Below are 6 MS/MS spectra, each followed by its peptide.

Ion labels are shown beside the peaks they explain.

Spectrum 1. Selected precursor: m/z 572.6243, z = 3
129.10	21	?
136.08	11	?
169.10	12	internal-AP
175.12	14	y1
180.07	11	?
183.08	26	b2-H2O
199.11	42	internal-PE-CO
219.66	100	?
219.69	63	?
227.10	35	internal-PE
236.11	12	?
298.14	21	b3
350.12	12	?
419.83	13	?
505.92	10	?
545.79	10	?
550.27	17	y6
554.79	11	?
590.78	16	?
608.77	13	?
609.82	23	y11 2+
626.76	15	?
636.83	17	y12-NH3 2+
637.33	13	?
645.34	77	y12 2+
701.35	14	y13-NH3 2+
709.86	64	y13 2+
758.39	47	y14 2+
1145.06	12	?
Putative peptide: [+42.0106]-SAPEAQQQKRGGFGGR (0.90)

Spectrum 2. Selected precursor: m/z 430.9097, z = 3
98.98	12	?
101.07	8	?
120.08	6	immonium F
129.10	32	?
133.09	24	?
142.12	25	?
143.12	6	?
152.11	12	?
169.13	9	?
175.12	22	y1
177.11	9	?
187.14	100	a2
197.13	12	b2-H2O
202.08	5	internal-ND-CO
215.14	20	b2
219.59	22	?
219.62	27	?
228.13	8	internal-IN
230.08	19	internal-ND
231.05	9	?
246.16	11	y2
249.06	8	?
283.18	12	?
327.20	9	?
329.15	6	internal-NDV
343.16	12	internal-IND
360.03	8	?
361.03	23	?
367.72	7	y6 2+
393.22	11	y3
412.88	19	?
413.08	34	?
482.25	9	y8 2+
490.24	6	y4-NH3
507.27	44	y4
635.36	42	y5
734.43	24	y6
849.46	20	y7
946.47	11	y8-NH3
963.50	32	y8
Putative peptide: LTINDVKNFAR (0.99)

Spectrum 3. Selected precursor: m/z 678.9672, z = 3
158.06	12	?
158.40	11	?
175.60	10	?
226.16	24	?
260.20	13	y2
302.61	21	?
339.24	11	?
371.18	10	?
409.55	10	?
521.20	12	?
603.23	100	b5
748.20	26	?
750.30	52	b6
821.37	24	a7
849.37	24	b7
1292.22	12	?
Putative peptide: RC[+57.0215]GNDFVYNEEDFEKL (0.90)

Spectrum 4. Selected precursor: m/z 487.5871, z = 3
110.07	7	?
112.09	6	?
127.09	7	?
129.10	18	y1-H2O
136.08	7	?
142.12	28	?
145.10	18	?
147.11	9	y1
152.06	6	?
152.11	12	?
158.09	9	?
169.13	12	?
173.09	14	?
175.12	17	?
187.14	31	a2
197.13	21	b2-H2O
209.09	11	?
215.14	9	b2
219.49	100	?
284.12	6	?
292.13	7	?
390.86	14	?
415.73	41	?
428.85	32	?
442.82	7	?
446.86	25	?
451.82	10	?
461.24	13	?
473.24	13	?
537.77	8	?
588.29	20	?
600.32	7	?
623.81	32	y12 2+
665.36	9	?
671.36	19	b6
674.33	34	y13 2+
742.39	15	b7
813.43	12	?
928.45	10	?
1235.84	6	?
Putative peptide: ITLEDVATALGDDK (0.90)

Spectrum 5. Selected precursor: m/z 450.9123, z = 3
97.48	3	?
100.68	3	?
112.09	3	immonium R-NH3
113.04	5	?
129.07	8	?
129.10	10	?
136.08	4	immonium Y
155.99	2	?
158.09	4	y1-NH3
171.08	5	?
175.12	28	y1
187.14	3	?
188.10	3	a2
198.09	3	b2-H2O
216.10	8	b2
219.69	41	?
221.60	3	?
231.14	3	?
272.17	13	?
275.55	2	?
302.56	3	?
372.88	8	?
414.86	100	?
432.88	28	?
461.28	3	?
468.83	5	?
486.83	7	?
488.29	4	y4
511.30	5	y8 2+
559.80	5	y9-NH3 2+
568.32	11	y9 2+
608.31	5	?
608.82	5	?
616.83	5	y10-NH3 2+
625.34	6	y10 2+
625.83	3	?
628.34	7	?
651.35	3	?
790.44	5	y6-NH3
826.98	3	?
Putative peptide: TNNTIRYNAKR (0.99)

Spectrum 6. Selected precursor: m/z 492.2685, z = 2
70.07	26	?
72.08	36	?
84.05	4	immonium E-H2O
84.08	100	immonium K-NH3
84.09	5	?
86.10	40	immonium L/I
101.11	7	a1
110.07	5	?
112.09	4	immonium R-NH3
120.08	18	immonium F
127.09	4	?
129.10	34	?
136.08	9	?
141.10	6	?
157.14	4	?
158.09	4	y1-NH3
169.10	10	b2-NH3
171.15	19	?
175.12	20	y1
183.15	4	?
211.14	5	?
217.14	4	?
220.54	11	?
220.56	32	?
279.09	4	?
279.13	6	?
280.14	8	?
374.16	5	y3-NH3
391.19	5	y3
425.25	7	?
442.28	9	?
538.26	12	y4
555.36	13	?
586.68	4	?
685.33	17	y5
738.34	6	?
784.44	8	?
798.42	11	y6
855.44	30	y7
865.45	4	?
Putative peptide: KGLFFSER (0.99)

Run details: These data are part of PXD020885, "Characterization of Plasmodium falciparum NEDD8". Sample from Saccharomyces cerevisiae. Anti-HA immunoprecipitation from yeast lysates; eluates run briefly into a 12% SDS-PAGE gel, single band excised, reduced, alkylated and trypsin digested in-gel, C18 ZipTip desalted; LC-MS/MS on a Q Exactive HF with HCD fragmentation. The peptides result from digestion with trypsin. Instrument: Q Exactive HF (fragmentation by HCD).